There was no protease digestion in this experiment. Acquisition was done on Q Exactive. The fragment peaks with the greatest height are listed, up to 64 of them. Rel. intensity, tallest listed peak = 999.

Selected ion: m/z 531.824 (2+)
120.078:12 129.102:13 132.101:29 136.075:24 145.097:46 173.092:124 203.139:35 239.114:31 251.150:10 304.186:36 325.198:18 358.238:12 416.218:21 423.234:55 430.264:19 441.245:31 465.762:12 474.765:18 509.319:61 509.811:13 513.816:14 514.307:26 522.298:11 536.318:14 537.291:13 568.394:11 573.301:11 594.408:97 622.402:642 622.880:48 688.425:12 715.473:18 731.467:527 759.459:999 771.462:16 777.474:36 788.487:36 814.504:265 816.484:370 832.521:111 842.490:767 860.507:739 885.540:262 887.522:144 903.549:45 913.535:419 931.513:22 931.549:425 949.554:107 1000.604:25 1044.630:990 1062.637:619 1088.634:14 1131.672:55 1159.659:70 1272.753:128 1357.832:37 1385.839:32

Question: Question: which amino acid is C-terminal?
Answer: That is leucine or isoleucine (L/I).

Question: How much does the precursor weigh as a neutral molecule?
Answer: 1061.633 Da [(m/z − 1.00728) × 2].

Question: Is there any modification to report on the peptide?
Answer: No, nothing to report.

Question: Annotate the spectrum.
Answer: 132.101 y1 +L, 203.139 y2 +A, 304.186 y3 +T, 441.245 y4 +H, 325.198 b3 +APR, 509.319 b5 +IA, 622.402 b6 +L, 759.459 b7 +H, 860.507 b8 +T, 931.549 b9 +A, 423.234 y4-H2O, 536.318 y5-H2O, 842.490 b8-H2O, 913.535 b9-H2O, 594.408 a6, 731.467 a7, 903.549 a9, 1062.637 p, 145.097 internal TA-CO, 173.092 internal TA, 239.114 internal HT, 251.150 internal LH, 688.425 internal PRIALH

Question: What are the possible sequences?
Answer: APRIALHTAL
Probability: 99%

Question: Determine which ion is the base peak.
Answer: The peak at m/z 759.459 belongs to b7, i.e. the first 7 residues (APRIALH), charge 1+.

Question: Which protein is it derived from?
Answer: Origin recognition complex subunit 3 (ORC3, Q9UBD5), residues 594 to 603.

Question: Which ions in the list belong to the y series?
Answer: y1, y2, y3 and y4.

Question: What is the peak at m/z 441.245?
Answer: The ion observed at m/z 441.245 is y4. It represents the last 4 residues (HTAL), charge 1+.